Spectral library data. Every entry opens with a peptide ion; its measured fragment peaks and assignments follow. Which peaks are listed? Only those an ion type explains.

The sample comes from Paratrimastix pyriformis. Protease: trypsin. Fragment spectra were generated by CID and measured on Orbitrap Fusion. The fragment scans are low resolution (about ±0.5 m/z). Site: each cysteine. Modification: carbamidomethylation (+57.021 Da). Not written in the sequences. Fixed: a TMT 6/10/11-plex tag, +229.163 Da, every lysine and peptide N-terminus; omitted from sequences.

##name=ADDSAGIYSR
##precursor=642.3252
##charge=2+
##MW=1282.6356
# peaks
mz:245.18 ab:3 = y2-NH3+
mz:273.22 ab:3 = a1+
mz:301.24 ab:6 = b1+
mz:408.19 ab:12 = y3-NH3+
mz:416.24 ab:34 = b2+
mz:425.18 ab:4 = y3+
mz:531.26 ab:93 = b3+
mz:532.26 ab:9 = b3+ isotope
mz:538.30 ab:2 = y4+
mz:595.22 ab:6 = y5+
mz:618.27 ab:11 = b4+
mz:619.25 ab:3 = b4+ isotope
mz:633.31 ab:41 = precursor-H2O++
mz:666.28 ab:5 = y6+
mz:689.32 ab:6 = b5+
mz:746.31 ab:20 = b6+
mz:753.37 ab:100 = y7+
mz:754.48 ab:9 = y7+ isotope
mz:859.37 ab:40 = b7+
mz:868.46 ab:36 = y8+
mz:983.52 ab:12 = y9+
mz:1022.63 ab:13 = b8+
mz:1091.55 ab:3 = b9-H2O+
mz:1109.52 ab:8 = b9+
ID confidence: 99%